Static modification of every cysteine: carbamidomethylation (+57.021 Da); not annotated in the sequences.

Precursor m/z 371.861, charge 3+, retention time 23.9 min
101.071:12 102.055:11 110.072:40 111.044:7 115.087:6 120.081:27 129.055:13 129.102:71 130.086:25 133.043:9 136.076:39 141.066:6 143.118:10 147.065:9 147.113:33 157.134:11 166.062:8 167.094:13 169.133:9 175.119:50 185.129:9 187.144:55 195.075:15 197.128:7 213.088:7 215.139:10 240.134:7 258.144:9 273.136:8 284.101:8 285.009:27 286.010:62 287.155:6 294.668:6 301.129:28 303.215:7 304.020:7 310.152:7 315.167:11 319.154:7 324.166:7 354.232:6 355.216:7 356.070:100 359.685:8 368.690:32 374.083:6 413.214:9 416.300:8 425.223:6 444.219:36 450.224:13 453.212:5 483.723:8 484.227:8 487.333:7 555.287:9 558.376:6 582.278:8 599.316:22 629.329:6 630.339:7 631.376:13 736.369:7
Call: TLYHSVHEK [almost certain]
Monoisotopic mass: 1112.5615 Da
Share of listed intensity explained: 38%
Measured neutral mass: 1112.561 Da
What each peak is:
m/z 102.06: imm. E
m/z 110.07: imm. H
m/z 129.10: y_1-H2O+
m/z 130.09: y_1-NH3+
m/z 136.08: imm. Y
m/z 147.11: y_1+
m/z 187.14: a_2+
m/z 197.13: b_2-H2O+
m/z 215.14: b_2+
m/z 258.14: y_2-H2O+
m/z 324.17: int(HSV)
m/z 359.69: y_6-H2O++
m/z 368.69: y_6++
m/z 413.21: y_3+
m/z 450.22: y_7++
m/z 453.21: int(SVHE)
m/z 599.32: y_5+
m/z 736.37: y_6+

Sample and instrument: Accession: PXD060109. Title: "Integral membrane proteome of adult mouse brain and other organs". Derived from Mus musculus. Recorded for this sample: genotype: wild type; material: spleen; extract: integral membrane fraction (carbonate-extracted); time: adult. Protein cleavage by trypsin.